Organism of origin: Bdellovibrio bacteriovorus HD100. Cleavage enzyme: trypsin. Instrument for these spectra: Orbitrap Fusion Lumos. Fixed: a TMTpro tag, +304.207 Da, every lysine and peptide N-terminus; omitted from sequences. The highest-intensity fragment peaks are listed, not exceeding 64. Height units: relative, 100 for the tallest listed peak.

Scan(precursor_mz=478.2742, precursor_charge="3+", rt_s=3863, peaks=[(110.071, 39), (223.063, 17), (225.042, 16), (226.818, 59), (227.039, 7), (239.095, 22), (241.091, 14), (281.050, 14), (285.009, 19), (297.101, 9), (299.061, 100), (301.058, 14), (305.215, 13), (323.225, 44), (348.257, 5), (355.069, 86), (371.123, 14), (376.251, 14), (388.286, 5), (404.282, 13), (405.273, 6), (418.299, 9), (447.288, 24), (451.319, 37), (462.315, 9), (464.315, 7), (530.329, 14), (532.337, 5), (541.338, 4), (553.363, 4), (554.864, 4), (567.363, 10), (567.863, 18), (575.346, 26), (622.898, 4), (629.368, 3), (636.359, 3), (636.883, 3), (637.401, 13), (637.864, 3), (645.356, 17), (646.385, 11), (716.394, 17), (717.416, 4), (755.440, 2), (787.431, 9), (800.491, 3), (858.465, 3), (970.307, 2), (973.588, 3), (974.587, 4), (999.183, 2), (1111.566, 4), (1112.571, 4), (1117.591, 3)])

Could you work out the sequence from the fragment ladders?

Precursor neutral mass is 1431.801 Da (m/z 478.2742, charge state 3+).

y ladder as read from the C-terminus, with water plus a proton (19.018) as the base:
y ion 530.329: +511.311 = a gap, not read here
y ion 645.356: +115.027 = D
y ion 716.394: +71.038 = A
y ion 787.431: +71.037 = A
y ion 858.465: +71.034 = A
Final y -> MH+: 574.34 = a gap (could be N + R, after taking off the terminal +304.21, in either order)

The b series is read from the N-terminus and starts from a proton (1.007):
b1 376.251: +375.244 = A with the terminal +304.21
b2 447.288: +71.037 = A
b3 575.346: +128.058 = Q
b4 646.385: +71.039 = A
b5 717.416: +71.031 = A

What the steps support is AAQAAAD(511.311 Da); they leave the rest open.

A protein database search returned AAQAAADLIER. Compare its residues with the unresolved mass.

The gap of 511.311 is LIER, calculated 511.312.
The whole peptide comes to 1431.801 Da, against 1431.801 measured.

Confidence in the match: 0.99
Marked peaks: 575.346 b3, 447.288 b2, 645.356 y5, 716.394 y6, 376.251 b1, 530.329 y4, 305.215 whole tag, 646.385 b4, 787.431 y7, 348.257 a1, 717.416 b5, 858.465 y8